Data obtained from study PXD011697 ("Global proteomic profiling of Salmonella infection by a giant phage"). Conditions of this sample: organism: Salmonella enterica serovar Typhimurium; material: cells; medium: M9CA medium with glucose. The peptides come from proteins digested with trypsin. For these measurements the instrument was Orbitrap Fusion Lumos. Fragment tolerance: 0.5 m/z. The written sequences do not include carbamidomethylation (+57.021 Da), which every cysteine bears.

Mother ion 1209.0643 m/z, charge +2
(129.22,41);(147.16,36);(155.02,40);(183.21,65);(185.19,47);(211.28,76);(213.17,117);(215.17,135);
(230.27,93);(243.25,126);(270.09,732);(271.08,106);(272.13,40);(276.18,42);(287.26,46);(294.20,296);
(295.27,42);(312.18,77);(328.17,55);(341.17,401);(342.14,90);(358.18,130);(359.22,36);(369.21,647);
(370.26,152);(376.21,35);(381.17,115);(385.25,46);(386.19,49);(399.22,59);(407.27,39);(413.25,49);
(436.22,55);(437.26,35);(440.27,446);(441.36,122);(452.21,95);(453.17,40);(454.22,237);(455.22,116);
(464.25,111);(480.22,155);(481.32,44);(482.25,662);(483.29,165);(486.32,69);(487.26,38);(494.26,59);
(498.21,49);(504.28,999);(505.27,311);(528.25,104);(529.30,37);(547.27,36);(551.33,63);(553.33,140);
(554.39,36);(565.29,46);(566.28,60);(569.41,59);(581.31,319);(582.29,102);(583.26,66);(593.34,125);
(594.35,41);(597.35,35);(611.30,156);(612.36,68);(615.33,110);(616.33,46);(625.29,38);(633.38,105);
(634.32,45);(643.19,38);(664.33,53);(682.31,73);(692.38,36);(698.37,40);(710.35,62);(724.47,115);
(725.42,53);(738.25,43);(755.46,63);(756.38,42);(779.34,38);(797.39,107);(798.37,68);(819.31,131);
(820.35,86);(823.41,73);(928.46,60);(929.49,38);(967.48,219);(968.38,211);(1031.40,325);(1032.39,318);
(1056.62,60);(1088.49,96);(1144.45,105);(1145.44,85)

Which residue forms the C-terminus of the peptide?
The residue is lysine (K).

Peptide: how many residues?
Its length is 21 residues.

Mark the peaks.
ion	m/z
y1	147.16
a2	215.17
b2	243.25
y2-H2O	276.18
y2	294.20
a3	312.18
a4	369.21
y3	407.27
y4-H2O	486.32
b5-H2O	494.26
y4	504.28
y4 M+1	505.27
b6-H2O	593.34
b6-H2O M+1	594.35
b6	611.30
b6 M+1	612.36
y5-H2O or y10-H2O^2	615.33
y5	633.38
y5 M+1	634.32
b7	724.47
b7 M+1	725.42
y6	819.31
y6 M+1	820.35
b8	823.41
y8	1031.40

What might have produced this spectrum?
IEPGDVLVTDMTDPDWEPIM[Oxidation]K [98%]

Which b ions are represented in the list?
b2, b6, b7 and b8.

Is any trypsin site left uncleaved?
No, none.